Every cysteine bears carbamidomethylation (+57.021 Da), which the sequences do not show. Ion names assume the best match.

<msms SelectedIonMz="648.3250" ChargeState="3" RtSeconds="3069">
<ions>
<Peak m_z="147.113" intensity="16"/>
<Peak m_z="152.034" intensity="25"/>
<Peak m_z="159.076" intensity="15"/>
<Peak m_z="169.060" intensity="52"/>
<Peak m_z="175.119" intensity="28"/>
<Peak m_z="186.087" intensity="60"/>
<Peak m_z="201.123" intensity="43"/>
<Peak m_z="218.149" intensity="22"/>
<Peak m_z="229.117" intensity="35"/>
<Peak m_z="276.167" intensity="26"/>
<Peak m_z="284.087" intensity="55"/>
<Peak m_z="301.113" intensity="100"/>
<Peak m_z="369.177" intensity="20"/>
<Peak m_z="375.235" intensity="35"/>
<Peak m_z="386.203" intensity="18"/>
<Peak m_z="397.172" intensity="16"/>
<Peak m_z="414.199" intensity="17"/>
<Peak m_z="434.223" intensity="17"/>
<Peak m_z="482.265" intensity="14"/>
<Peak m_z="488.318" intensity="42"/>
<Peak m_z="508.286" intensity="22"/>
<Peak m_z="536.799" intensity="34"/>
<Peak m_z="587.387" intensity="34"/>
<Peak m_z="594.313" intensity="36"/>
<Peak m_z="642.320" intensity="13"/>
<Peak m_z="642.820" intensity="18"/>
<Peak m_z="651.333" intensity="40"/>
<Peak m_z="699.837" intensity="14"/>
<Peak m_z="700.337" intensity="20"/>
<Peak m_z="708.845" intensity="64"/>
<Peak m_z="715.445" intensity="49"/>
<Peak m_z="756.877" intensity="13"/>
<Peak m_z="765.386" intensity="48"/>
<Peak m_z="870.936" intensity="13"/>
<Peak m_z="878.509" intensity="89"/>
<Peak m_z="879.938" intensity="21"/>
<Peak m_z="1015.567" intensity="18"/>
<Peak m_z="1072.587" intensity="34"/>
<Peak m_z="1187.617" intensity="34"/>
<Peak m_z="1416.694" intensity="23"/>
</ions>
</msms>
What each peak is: 175.119 is y1 +R | 276.167 is y2 +T | 375.235 is y3 +V | 488.318 is y4 +I | 587.387 is y5 +V | 715.445 is y6 +Q | 878.509 is y7 +Y | 1015.567 is y8 +H | 508.286 is y8^2 | 1072.587 is y9 +G | 536.799 is y9^2 | 1187.617 is y10 +N(deam) | 594.313 is y10^2 | 651.333 is y11^2 +N | 1416.694 is y12 +D | 708.845 is y12^2 | 765.386 is y13^2 +I | 186.087 is b2 +GQ | 301.113 is b3 +D | 414.199 is b4 +L | 642.820 is y11-NH3^2 | 699.837 is y12-H2O^2 | 700.337 is y12-NH3^2 | 756.877 is y13-NH3^2 | 870.936 is y15-NH3^2 | 169.060 is b2-NH3 | 284.087 is b3-NH3 | 397.172 is b4-NH3 | 386.203 is a4 | 201.123 is internal VT | 229.117 is internal DL
Match: GQDLIDNN(deam)GHYQVIVTR
How sure: high
Lower-ranked matches: none close
Modifications: deamidation on N8
Chemical formula: C83H131N25O29
Calculated monoisotopic mass: 1941.9545 Da
Mass error: -0.7 ppm
Explained intensity: 87%
Bonds covered: 15 of 16
Taxon: Mus musculus

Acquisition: The sample was prepared from Mus musculus. Cleavage enzyme: trypsin. Data were collected with HCD fragmentation on Q Exactive HF.